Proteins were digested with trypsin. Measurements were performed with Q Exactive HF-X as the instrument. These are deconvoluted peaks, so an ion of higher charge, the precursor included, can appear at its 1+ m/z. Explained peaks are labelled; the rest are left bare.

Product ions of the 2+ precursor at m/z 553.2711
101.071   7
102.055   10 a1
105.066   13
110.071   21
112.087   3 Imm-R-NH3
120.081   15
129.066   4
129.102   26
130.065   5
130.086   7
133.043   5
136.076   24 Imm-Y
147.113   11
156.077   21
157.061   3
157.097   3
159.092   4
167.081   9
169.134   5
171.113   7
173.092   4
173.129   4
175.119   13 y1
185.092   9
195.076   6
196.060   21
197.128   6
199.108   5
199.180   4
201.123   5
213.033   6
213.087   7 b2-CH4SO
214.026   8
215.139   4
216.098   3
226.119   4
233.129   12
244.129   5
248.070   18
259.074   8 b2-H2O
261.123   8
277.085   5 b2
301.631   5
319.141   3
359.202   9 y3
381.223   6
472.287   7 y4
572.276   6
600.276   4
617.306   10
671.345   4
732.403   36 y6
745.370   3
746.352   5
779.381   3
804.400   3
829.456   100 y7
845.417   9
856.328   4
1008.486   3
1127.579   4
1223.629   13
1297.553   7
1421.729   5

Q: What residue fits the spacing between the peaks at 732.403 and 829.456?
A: With a residue mass of 97.053, proline (P) matches the gap of 97.053.

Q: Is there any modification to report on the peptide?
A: Yes, this peptide carries oxidation on M2.

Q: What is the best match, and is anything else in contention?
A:
1) EM(+15.99)PPYLPSR (99%)

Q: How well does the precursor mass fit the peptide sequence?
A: Referenced to the computed m/z of 553.2710, the error is +0.2 ppm.

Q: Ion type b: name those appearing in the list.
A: b2.